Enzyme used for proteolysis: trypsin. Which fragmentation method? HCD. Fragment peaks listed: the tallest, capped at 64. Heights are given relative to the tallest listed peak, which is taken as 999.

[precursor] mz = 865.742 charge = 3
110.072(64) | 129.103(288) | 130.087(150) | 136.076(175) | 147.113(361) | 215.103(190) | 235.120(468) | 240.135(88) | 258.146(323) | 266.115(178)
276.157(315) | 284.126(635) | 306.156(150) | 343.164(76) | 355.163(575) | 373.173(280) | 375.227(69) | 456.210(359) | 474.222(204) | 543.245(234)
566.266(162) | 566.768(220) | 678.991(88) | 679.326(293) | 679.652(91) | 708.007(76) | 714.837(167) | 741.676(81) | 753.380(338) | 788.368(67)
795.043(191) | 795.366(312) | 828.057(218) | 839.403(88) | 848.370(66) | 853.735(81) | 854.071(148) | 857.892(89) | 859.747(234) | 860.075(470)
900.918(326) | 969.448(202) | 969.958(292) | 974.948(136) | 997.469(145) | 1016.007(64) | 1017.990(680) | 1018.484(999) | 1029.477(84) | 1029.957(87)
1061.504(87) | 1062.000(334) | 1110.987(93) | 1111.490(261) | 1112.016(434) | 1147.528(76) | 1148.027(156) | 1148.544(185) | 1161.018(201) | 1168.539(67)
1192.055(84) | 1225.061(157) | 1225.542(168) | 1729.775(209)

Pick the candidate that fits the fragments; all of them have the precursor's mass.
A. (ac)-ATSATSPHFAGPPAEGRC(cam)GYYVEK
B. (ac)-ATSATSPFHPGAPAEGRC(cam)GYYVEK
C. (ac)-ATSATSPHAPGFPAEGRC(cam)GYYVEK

C. Matching the b and y ions to the spectrum gives 19 for A, 17 for B and 21 for C.

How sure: 99%
Peak assignments: 110.072 [Imm-H], 129.103 [y1-H2O], 130.087 [y1-NH3], 136.076 [Imm-Y], 147.113 [y1], 215.103 [b2], 235.120 [int PH], 258.146 [y2-H2O], 276.157 [y2], 284.126 [b3-H2O], 306.156 [int PHA], 355.163 [b4-H2O], 373.173 [b4], 375.227 [y3], 456.210 [b5-H2O], 474.222 [b5], 543.245 [b6-H2O], 566.266 [y9++], 566.768 [y9++ iso1], 714.837 [y12++], 788.368 [y13++], 795.366 [b8], 828.057 [y23+++], 839.403 [b17++], 859.747 [precursor-H2O+++], 860.075 [precursor-NH3+++], 900.918 [y16++], 969.448 [y17++], 969.958 [y17++ iso1], 1017.990 [y18++], 1018.484 [y18++ iso1], 1029.477 [b20++], 1061.504 [y19++], 1110.987 [b21++], 1112.016 [y20++], 1147.528 [y21++], 1148.027 [y21++ iso1], 1225.061 [b23++], 1729.775 [y15]